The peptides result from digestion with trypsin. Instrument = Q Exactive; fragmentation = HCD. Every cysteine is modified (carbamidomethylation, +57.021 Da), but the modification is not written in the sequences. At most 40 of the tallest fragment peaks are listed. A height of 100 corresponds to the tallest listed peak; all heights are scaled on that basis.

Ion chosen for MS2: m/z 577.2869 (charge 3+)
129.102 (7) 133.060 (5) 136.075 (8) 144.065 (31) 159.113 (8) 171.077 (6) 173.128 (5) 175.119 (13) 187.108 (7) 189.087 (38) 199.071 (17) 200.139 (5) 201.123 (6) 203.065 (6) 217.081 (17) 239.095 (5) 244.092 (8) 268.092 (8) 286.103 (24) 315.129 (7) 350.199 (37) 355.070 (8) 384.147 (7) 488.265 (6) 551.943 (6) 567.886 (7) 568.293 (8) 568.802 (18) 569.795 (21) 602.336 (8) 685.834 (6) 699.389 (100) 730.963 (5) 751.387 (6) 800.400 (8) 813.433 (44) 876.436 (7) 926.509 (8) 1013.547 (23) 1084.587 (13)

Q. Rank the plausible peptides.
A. DTSVDQASINPGK[GG]QR
Confidence in the match: confident, 99%
Runners-up: none

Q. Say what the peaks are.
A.
159.11 → internal SV-CO
173.13 → internal SI-CO
175.12 → y1
187.11 → internal SV
189.09 → a2
199.07 → b2-H2O
201.12 → internal SI
217.08 → b2
244.09 → internal DQ
286.10 → b3-H2O
315.13 → internal DQA
350.20 → y5++
602.34 → y4
699.39 → y5
813.43 → y6
926.51 → y7
1013.55 → y8
1084.59 → y9